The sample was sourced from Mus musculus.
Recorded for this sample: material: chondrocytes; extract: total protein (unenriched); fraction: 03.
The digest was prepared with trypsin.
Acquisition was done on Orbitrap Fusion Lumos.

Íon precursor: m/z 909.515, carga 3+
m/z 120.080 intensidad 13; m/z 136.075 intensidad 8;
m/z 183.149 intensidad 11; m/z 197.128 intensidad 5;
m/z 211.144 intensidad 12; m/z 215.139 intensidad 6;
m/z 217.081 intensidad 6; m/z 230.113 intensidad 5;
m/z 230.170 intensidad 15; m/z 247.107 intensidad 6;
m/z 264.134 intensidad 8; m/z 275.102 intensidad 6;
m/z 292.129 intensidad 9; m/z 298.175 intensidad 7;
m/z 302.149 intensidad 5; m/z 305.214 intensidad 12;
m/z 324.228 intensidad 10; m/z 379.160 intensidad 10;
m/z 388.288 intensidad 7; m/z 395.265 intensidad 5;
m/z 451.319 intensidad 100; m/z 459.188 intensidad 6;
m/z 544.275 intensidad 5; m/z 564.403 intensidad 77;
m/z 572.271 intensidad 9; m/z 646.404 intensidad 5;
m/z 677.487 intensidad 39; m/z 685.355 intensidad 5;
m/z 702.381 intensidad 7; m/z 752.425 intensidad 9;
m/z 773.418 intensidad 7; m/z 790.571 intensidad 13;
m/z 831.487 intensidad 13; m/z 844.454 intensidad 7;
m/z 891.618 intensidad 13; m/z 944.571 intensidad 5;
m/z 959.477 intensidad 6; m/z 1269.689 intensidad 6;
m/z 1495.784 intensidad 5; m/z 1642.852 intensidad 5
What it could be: {"QYSPLLAAFTTQGQSELTLLLK[TMTpro]": "fairly high, 90%"}
Modifications: a TMTpro tag on K22; Formula: C119[13C]7H205N27[15N]2O37; Monoisotopic mass: 2725.5227 Da; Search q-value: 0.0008; Protein's organism: Mus musculus; Observed mass: 2725.523 Da; Stretches of unproven order: Q1-Y2, P4-L6, F9-L17
Peak identities: 120.08 -> imm F, 136.08 -> imm Y, 183.15 -> int(PL-CO), 197.13 -> int(LT-H2O), 211.14 -> int(PL), 215.14 -> int(LT), 217.08 -> int(SE), 230.11 -> int(TQ), 264.13 -> a2, 275.10 -> b2-NH3, 292.13 -> b2, 298.18 -> int(SPL), 305.21 -> intact tag, 324.23 -> int(PLL), 379.16 -> b3, 395.27 -> int(PLLA), 451.32 -> y1, 459.19 -> b4-NH3, 564.40 -> y2, 572.27 -> b5-NH3, 677.49 -> y3, 685.36 -> b6-NH3, 702.38 -> b6, 773.42 -> b7, 790.57 -> y4, 844.45 -> b8, 891.62 -> y5